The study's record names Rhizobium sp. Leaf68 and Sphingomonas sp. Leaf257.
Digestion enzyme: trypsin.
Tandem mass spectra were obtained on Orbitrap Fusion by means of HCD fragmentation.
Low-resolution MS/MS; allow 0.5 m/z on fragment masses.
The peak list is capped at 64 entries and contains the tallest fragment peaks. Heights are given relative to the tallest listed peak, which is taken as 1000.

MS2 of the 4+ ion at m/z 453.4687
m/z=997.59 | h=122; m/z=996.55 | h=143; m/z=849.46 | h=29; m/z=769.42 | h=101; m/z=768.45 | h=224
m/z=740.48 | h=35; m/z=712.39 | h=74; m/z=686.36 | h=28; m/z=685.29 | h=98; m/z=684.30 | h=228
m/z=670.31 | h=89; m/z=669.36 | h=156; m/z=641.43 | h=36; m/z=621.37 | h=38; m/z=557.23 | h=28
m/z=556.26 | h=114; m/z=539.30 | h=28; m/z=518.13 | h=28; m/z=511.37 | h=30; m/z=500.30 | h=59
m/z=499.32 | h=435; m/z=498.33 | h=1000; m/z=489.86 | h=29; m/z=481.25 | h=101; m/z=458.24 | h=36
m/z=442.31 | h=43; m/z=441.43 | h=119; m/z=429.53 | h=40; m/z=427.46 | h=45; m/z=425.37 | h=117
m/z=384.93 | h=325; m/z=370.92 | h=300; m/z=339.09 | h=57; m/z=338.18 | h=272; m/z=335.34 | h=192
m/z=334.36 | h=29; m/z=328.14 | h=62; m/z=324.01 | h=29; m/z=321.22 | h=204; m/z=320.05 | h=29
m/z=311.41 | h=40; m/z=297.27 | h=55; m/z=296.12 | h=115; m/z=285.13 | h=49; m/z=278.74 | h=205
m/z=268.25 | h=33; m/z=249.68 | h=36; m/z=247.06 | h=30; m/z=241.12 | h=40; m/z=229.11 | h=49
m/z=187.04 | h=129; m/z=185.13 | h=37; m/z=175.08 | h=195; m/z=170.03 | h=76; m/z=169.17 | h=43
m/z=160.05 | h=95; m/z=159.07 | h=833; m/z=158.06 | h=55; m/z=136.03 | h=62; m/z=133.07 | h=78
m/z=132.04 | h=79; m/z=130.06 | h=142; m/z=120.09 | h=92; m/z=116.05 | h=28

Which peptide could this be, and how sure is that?
#1 FHRDIVIDMWC(+57.02)YR - 0.99

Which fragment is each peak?
120.09: immonium F
136.03: immonium Y
158.06: y1-NH3
159.07: immonium W
175.08: y1
249.68: y3^2
278.74: b4^2
285.13: b2
321.22: y2-NH3
335.34: b5^2
338.18: y2
384.93: b6^2
441.43: b7^2
481.25: y3-NH3
498.33: y3
499.32: y3 13C
539.30: b4-NH3
556.26: b4
557.23: b4 13C
669.36: b5
670.31: b5 13C
684.30: y4
685.29: y4 13C
768.45: b6
769.42: b6 13C
996.55: b8